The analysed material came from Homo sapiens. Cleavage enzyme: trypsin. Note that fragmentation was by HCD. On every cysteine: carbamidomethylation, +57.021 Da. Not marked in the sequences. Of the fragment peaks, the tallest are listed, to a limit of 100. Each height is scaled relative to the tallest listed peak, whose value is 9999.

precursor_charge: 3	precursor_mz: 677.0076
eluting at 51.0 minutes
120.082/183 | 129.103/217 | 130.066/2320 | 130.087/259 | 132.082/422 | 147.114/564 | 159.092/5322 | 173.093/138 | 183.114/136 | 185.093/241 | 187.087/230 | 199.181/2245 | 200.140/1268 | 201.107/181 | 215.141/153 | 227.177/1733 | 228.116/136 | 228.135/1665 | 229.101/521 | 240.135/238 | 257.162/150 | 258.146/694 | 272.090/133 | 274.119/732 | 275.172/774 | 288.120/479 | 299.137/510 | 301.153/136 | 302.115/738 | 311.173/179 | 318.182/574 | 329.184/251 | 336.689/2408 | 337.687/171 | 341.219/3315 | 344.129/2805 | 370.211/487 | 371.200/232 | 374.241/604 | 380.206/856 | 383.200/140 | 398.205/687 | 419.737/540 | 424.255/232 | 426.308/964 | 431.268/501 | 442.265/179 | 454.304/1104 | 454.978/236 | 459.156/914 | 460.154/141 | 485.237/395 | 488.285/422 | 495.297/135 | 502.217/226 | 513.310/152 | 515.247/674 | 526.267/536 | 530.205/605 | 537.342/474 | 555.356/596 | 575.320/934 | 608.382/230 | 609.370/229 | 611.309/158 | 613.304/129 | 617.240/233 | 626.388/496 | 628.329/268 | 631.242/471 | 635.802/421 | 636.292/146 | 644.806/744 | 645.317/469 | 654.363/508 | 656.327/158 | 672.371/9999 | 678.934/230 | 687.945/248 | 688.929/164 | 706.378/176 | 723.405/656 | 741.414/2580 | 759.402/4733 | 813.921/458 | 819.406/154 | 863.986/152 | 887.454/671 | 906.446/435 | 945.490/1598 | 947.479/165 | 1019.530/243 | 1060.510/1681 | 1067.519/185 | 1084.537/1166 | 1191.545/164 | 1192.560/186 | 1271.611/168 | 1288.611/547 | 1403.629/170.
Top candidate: LLNITADPMDWSPSNVQK
Confidence: almost certain, 99%
Theoretical neutral mass: 2027.9986 Da
Mass error: +1.2 ppm
Matched intensity: 82%
Cleavages seen: 16 of 17
Matched peaks:
129.103  y1-H2O
130.087  y1-NH3
147.114  y1
159.092  imm(W)
173.093  int TA
185.093  int SP
199.181  a2
200.140  int LN-CO
201.107  int PM-CO
215.141  int IT
227.177  b2
228.135  int LN
229.101  int PM
257.162  y2-H2O
258.146  y2-NH3
274.119  int WS
275.172  y2
288.120  int TAD
299.137  int PSN
301.153  int SNV
302.115  int DW
311.173  int NIT-H2O
329.184  int NIT
336.689  y6²⁺
341.219  b3
344.129  int DPM
371.200  y7-H2O²⁺
374.241  y3
380.206  y7²⁺
398.205  int PSNV
426.308  a4
442.265  int LNIT
454.304  b4
459.156  int DPMD
488.285  y4
526.267  int PSNVQ
530.205  int PMDW
537.342  b5-H2O
555.356  b5
575.320  y5
608.382  b6-H2O
609.370  b6-NH3
617.240  int PMDWS
626.388  b6
635.802  y11-H2O²⁺
636.292  y11-NH3²⁺
644.806  y11²⁺
654.363  y6-H2O
672.371  y6
723.405  b7-H2O
741.414  b7
759.402  y7
945.490  y8
1060.510  y9
1067.519  b10-NH3
1084.537  b10
1191.545  y10
1288.611  y11
1403.629  y12